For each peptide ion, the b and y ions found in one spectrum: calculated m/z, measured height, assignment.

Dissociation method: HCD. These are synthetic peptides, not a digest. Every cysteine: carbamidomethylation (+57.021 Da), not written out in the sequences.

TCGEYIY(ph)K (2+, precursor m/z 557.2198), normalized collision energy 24
147.11,"30" y1;262.09,"440" b2;319.11,"40" b3;
390.14,"130" y2;448.15,"70" b4;503.23,"90" y3;
506.70,"320" y7++;611.21,"20" b5;666.29,"200" y4;
724.30,"20" b6;795.33,"60" y5;852.35,"1000" y6;
967.33,"10" b7;1012.38,"40" y7

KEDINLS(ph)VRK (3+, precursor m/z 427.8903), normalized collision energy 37
147.11,"192" y1;201.64,"32" y3++;258.14,"223" b2;
303.21,"255" y2;373.17,"1000" b3;402.28,"266" y3;
486.26,"372" b4;569.28,"43" y4;600.30,"106" b5;
909.49,"64" y7

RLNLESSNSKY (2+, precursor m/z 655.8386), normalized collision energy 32
182.08,"100" y1;270.19,"40" b2;310.18,"350" y2;
313.68,"40" b5++;384.24,"100" b3;397.21,"120" y3;
497.32,"240" b4;501.25,"80" b9++;511.25,"20" y4;
565.30,"50" b10++;626.36,"620" b5;713.39,"330" b6;
800.43,"470" b7;814.36,"30" y7;914.47,"1000" b8;
1001.50,"980" b9;1129.60,"70" b10

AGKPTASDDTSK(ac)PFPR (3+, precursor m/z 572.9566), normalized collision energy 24
257.16,"30" b3;258.65,"190" y4++;272.17,"70" y2;
343.70,"60" y5++;387.22,"50" y6++;419.24,"30" y3;
422.20,"50" b9++;437.74,"20" y7++;472.72,"70" b10++;
516.29,"1000" y4;526.30,"30" b6;601.29,"60" b12++;
613.33,"20" b7;686.40,"110" y5;728.36,"20" b8;
730.85,"30" y13++;773.43,"150" y6;843.38,"60" b9;
874.48,"30" y7;944.43,"90" b10;1201.57,"60" b12

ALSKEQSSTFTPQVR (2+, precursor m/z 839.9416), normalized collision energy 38
175.12,"330" y1;185.13,"270" b2;272.16,"70" b3;
274.19,"60" y2;400.26,"60" b4;468.25,"30" y8++;
499.30,"720" y4;529.30,"260" b5;600.35,"270" y5;
657.36,"50" b6;704.36,"130" y12++;744.39,"20" b7;
747.41,"290" y6;747.88,"50" y13++;804.42,"30" y14++;
831.42,"40" b8;848.46,"330" y7;935.49,"580" y8;
1022.53,"1000" y9;1150.59,"840" y10;1279.63,"930" y11;
1407.72,"80" y12;1494.75,"110" y13

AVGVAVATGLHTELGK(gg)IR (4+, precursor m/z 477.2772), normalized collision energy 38
171.11,"560" b2;175.12,"330" y1;228.13,"710" b3;
288.20,"130" y2;327.20,"170" b4;398.24,"150" b5;
530.34,"90" y3;534.30,"480" y8++;587.36,"420" y4;
590.84,"70" y9++;619.35,"170" y10++;669.88,"220" y11++;
700.45,"360" y5;705.40,"320" y12++;754.93,"100" y13++;
790.45,"120" y14++;809.95,"40" b16++;829.49,"440" y6;
930.54,"1000" y7;1067.60,"410" y8;1180.68,"50" y9;
1237.70,"90" y10